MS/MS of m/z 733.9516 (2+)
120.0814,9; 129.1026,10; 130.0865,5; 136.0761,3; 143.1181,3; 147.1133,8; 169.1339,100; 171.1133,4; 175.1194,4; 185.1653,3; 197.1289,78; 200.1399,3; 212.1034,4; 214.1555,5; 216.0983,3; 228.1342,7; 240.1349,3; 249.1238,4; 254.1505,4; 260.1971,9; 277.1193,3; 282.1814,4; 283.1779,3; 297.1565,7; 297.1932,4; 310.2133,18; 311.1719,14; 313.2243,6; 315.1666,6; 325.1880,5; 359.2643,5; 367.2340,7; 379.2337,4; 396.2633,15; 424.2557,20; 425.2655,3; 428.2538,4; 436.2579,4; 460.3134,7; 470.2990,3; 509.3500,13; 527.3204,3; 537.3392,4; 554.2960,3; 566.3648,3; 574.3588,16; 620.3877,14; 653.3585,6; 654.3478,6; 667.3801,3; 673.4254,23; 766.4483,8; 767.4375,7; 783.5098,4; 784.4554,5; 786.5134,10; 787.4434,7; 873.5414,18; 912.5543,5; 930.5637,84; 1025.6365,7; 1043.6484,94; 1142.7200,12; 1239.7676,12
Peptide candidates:
  GGIPVLGSLVNTVLK (99%)
Mods: none; Elemental formula: C67H119N17O19; Theoretical neutral mass: 1465.8868 Da; Matched intensity: 81%; Bonds covered: 12 of 14; From protein: BPI fold-containing family B member 1 (BPIFB1, Q8TDL5); Location: 68-82; Protein's organism: Homo sapiens; Precursor neutral mass: 1465.889 Da; Order taken from the database: G1-I3
Ions assigned: y1-H2O at 129.1026 | y1-NH3 at 130.0865 | internal GI-CO at 143.1181 | y1 at 147.1133 | internal PV-CO at 169.1339 | internal GI at 171.1133 | internal PV at 197.1289 | a3 at 200.1399 | internal NT at 216.0983 | b3 at 228.1342 | y2 at 260.1971 | internal VNT-H2O at 297.1565 | a4 at 297.1932 | internal IPV at 310.2133 | internal VNT at 315.1666 | b4 at 325.1880 | y3 at 359.2643 | internal GIPV at 367.2340 | a5 at 396.2633 | b5 at 424.2557 | internal LVNT at 428.2538 | y4 at 460.3134 | b6 at 537.3392 | y5 at 574.3588 | y12^2 at 620.3877 | y6 at 673.4254 | y7 at 786.5134 | y8 at 873.5414 | y9-H2O at 912.5543 | y9 at 930.5637 | y10-H2O at 1025.6365 | y10 at 1043.6484 | y11 at 1142.7200 | y12 at 1239.7676

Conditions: Organism of origin: Homo sapiens. The data were collected using HCD fragmentation.